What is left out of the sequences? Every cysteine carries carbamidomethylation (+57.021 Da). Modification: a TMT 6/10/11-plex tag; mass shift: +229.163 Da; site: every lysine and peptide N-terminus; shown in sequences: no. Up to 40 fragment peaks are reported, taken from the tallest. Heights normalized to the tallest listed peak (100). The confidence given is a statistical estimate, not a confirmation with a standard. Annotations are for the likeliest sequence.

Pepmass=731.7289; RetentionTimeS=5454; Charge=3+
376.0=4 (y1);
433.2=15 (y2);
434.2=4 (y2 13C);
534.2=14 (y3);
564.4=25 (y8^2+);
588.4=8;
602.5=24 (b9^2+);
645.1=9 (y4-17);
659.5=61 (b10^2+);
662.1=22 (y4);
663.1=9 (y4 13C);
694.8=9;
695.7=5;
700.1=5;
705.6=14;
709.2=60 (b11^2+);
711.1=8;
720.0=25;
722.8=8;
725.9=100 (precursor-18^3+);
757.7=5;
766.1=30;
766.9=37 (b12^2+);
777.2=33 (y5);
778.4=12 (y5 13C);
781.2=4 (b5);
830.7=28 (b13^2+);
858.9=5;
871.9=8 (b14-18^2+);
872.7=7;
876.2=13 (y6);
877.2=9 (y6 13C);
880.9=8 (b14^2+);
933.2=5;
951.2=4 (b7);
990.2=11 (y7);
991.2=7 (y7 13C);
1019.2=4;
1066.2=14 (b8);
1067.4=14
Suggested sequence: VAAYFGLDHNVDQTGK
Conf.: confident, 99%
Modifications: only the fixed ones
Precursor mass error: +0.8 ppm
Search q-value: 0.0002
Protein match: cAMP-regulated phosphoprotein 21 (Arpp21, Q9DCB4)
Position in protein: 201-216
Species: Mus musculus
Precursor neutral mass: 2192.165 Da
Stretches of unproven order: V1-F5, G6-L7

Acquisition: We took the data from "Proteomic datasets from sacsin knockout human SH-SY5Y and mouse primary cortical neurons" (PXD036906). The sample was sourced from Mus musculus. Proteins were digested with trypsin. Spectra were acquired by CID fragmentation. Fragments were measured at unit resolution, so match them within 0.5 m/z.